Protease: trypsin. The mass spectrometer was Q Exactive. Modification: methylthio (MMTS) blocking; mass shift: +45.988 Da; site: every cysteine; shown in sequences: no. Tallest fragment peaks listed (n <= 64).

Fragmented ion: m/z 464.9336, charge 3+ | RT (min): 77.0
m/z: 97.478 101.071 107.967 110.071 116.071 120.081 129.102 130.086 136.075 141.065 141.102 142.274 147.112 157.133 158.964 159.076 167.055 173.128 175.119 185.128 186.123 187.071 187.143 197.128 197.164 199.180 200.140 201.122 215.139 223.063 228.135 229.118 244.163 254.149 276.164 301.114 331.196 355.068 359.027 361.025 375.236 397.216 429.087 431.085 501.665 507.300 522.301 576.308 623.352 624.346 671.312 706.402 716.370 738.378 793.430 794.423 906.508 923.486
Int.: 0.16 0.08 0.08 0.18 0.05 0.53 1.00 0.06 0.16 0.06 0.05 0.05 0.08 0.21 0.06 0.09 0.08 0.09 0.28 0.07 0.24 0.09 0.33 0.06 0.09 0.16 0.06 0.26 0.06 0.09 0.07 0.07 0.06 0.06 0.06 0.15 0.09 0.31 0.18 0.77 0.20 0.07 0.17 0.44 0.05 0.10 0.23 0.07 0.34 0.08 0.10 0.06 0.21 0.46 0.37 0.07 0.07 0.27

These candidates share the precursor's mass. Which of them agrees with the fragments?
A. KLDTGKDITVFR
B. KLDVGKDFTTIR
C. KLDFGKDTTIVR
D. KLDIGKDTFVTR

The answer is D, KLDIGKDTFVTR. Tally of matched b and y ions: 3 for A, 2 for B, 2 for C and 8 for D.

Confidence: 99%
What each peak is:
120.081: immonium F
175.119: y1
276.164: y2
375.236: y3
522.301: y4
576.308: y10^2
623.352: y5
624.346: y11-NH3^2
738.378: y6
923.486: y8